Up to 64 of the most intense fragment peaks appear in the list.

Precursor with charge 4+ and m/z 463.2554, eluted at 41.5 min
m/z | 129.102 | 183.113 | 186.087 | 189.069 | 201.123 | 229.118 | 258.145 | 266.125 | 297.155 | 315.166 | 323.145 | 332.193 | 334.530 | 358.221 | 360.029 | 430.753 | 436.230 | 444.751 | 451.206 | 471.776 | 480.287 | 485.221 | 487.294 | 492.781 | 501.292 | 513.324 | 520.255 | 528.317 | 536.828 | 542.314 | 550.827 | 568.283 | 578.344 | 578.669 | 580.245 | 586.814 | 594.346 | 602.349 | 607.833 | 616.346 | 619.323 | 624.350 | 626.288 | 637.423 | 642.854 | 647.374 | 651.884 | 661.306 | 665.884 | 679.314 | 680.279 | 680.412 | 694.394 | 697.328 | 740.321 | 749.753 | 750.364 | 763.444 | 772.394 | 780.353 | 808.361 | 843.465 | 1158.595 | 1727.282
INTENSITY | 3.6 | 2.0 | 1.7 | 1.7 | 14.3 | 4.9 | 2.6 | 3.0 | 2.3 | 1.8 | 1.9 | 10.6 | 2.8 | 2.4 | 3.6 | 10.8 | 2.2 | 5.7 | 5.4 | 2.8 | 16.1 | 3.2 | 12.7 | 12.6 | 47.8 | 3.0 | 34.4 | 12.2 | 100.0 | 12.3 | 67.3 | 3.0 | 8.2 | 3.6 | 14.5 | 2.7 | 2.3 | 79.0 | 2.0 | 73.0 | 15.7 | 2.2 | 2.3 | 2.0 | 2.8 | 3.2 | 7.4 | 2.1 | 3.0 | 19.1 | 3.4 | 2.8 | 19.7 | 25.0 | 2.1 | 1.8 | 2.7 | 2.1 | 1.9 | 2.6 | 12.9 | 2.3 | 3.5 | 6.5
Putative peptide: IVGRPRHQGVMVGMGQK
Confidence: fairly confident
Mods: none
Chemical formula: C78H136N28O20S2
Theoretical neutral mass: 1848.9927 Da
Matched intensity: 43%
Residues whose order the peaks leave open: I1-G9, G15-K17
Annotated peaks:
b11^2 616.346
b10^2 550.827
b9^2 501.292
y5 520.255
b13^2 694.394
y6 619.323
b9-NH3^2 492.781
b10-NH3^2 542.314
y3 332.193
y1-H2O 129.102
b12^2 665.884
internal-HQ 266.125
b9^3 334.530
y7 750.364
y2-NH3 258.145
b11-NH3^2 607.833
internal-HQG 323.145
y3-NH3 315.166
internal-QG 186.087
internal-GM 189.069

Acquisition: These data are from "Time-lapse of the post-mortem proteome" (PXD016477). Species of origin: Mus musculus. Recorded for this sample: strain: CBB6F1; material: mandible (dentary); genotype: wild type; treatment: post-mortem at 21 °C; time: 24 h post-mortem. Proteolytic enzyme: trypsin. The mass spectrometer used for acquisition was Q Exactive.